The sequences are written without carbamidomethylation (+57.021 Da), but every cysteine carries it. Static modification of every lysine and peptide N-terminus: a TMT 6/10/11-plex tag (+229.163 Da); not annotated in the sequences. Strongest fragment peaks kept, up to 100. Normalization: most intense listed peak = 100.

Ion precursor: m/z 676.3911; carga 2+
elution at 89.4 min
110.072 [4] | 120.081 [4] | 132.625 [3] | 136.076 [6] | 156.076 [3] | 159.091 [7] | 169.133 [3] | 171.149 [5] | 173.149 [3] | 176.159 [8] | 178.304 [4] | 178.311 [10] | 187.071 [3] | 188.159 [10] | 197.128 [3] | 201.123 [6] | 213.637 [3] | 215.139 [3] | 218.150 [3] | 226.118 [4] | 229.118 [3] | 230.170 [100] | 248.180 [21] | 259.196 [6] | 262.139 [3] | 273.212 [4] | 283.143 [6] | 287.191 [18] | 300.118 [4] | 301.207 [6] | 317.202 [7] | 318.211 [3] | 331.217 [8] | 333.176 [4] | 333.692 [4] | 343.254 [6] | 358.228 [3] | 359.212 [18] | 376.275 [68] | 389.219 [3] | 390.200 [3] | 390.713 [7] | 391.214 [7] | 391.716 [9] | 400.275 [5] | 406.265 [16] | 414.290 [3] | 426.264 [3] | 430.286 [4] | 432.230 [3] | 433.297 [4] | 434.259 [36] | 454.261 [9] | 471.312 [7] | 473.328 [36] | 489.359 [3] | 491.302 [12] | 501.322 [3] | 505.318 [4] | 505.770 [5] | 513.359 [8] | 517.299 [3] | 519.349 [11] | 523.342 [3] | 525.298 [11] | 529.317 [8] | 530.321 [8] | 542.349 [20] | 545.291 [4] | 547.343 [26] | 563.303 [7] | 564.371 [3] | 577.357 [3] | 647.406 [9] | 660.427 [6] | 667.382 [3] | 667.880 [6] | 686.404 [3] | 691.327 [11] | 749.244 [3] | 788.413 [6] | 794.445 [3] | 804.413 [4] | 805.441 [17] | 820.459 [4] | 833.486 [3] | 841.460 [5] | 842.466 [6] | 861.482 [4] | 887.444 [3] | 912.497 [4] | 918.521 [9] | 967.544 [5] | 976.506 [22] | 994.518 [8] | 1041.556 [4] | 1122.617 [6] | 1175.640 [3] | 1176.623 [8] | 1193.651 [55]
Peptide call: GFIQWDK
ID confidence: 90%
Mods: only the fixed ones | Elemental formula: C59[13C]8H100N12[15N]2O15 | Precursor error: -1.9 ppm | Explained intensity: 42% | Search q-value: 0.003 | Protein: Cell surface A33 antigen (Gpa33, Q9JKA5) | Protein positions: 54-60 | Species: Mus musculus | Observed mass: 1350.768 Da | Cleavage: one end was not made by the enzyme | Order taken from the database: Q4-W5
Assigned peaks:
- 230.17: whole tag
- 376.28: y1
- 434.26: b2
- 547.34: b3
- 976.51: b6
- 287.19: b1
- 805.44: y4
- 406.27: a2
- 491.30: y2
- 519.35: a3
- 918.52: y5
- 159.09: Imm-W
- 788.41: y4-NH3
- 259.20: a1
- 667.88: p-NH3²⁺
- 861.48: b5
- 120.08: Imm-F
- 667.38: p-H2O²⁺
- 389.22: internal-FIQ
- 833.49: a5

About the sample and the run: The sample material stems from Mus musculus. The sample: material: jejunal tissue. Protease: trypsin. Precursors were fragmented using HCD; instrument: Orbitrap Fusion Lumos.